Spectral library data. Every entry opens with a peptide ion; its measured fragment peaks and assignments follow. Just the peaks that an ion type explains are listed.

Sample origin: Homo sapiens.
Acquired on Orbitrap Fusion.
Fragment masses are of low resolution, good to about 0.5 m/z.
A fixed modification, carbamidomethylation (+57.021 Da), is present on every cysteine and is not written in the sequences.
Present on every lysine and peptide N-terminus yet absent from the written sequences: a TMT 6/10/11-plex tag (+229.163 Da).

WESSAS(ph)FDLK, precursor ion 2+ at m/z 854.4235
376.2:19% "y1"
416.2:9% "b1"
489.3:100% "y2"
490.1:6% "y2 13C"
545.2:33% "b2"
604.3:10% "y3 or a3"
632.3:12% "b3"
719.2:10% "b4"
751.3:14% "y4"
790.3:68% "b5"
791.2:6% "b5 13C"
845.3:81% "parent-H2O++"
891.4:11% "y6-H3PO4"
929.3:10% "a6"
1006.3:7% "b7-H3PO4"
1065.5:28% "y8-H3PO4"
1121.4:84% "b8-H3PO4"
1122.3:13% "b8-H3PO4 13C"
1163.4:6% "y8"
1194.5:15% "y9-H3PO4"
1219.3:24% "b8"
1220.2:6% "b8 13C"
1234.5:13% "b9-H3PO4"
Assignment confidence: 0.90
Close rivals: WESS(ph)ASFDLK, probability 0.10

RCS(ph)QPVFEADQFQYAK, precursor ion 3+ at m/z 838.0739
308.2:20% "b3-H3PO4++"
358.1:36% "y1-H2O or a1"
371.9:58% "b4-H3PO4++"
376.1:72% "y1"
386.0:10% "b1"
447.2:92% "y2"
469.7:22% "b5++"
470.3:22% "b6-H3PO4++"
519.1:9% "b6++"
544.0:24% "b7-H3PO4++"
592.6:37% "b7++"
600.1:12% "y8++"
610.3:100% "y3"
657.3:38% "b8++"
701.2:70% "b10-H3PO4++"
738.4:44% "y10++ or y4"
743.3:43% "b4-H3PO4"
750.3:30% "b10++"
765.5:17% "b11-H3PO4++"
805.4:38% "parent-H3PO4+++"
885.3:27% "y5"
951.9:21% "b13++"
1013.4:25% "y6"
1019.4:17% "b6-H2O"
1111.4:10% "y7-NH3"
1199.4:30% "y8"
1671.9:14% "y12"
Assignment confidence: 0.99

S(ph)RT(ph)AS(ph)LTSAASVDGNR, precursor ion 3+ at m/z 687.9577
346.1:51% "y3"
354.2:52% "b4-H3PO4++"
437.6:43% "b5-H3PO4++"
461.1:43% "y4"
494.1:66% "b6-H3PO4++"
560.3:59% "y5"
628.4:58% "b8-H2O++"
647.1:99% "y6"
648.1:29% "y6 13C"
663.7:97% "b9-H2O++"
673.1:52% "b9++"
708.1:64% "b10++"
718.3:100% "y7"
742.8:47% "b11-H2O++"
789.3:63% "y8"
792.3:50% "b12-H2O++"
809.8:65% "b13-H3PO4++"
876.3:53% "y9"
877.4:17% "y9 13C"
977.4:48% "y10"
1159.5:17% "y12-H3PO4"
Assignment confidence: 0.99

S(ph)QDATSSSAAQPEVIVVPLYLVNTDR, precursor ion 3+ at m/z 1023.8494
175.1:32% "y1"
374.1:18% "y3-NH3"
427.2:13% "b2-H3PO4"
487.2:15% "y4-H2O"
542.3:13% "b3-H3PO4"
604.1:12% "y5"
640.2:15% "b3"
711.3:18% "b4"
712.1:10% "b4 13C"
717.2:9% "y6"
794.2:28% "b5-H2O"
795.3:13% "b5-H2O 13C"
812.1:14% "b5"
880.4:12% "y7"
1046.4:11% "b9-H3PO4 or b19-H3PO4++"
1055.3:15% "b8-H2O"
1073.3:10% "b8"
1090.5:100% "y9"
1091.5:77% "y9 13C"
1117.3:8% "b10-H3PO4"
1126.3:11% "b9-H2O"
1127.3:11% "b9-NH3"
1144.4:21% "b9"
1145.4:9% "b9 13C"
1189.5:39% "y10"
1190.5:31% "y10 13C"
1215.4:25% "b10"
1216.3:16% "b10 13C"
1245.5:29% "b11-H3PO4"
1246.5:15% "b11-H3PO4 13C"
1288.6:38% "y11"
1289.6:32% "y11 13C"
1315.5:9% "a11"
1343.4:45% "b11"
1344.5:23% "b11 13C"
1401.6:14% "y12"
1500.9:16% "y13"
1501.8:14% "y13 13C"
1726.8:30% "y15"
Assignment confidence: 0.99